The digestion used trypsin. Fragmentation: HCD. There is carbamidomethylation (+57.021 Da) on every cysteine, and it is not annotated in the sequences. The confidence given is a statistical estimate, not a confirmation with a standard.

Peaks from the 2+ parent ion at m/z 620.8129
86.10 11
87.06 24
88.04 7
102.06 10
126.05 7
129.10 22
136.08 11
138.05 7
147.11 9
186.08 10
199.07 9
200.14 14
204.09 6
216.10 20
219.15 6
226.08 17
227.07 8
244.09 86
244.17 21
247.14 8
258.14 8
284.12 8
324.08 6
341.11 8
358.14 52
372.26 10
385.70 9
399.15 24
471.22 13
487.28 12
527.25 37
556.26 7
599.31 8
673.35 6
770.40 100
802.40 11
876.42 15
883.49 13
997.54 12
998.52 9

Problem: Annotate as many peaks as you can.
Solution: 770.40 is y7, 244.09 is b2, 358.14 is b3, 527.25 is internal PADDK, 399.15 is internal PADD, 87.06 is a1, 129.10 is y1-H2O, 244.17 is y2, 216.10 is a2, 226.08 is b2-H2O, 883.49 is y8, 471.22 is b4, 487.28 is y4, 997.54 is y9, 86.10 is imm. L/I, 102.06 is imm. E, 372.26 is y3, 385.70 is y7(2+), 147.11 is y1, 227.07 is b2-NH3, 284.12 is internal PAD, 341.11 is b3-NH3, 88.04 is imm. D, 673.35 is y6

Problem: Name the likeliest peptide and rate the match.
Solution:
* NENLPADDKPK - 99%

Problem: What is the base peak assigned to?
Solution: At m/z 770.40 the ion is y7, which denotes the last 7 residues (PADDKPK), charge 1+.

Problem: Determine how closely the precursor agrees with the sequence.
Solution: theoretical_mz=620.8120; error=+1.4 ppm.

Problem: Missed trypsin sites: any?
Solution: None.

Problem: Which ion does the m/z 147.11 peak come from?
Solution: m/z 147.11 is assigned as y1, that is, the last residue (K), charge 1+.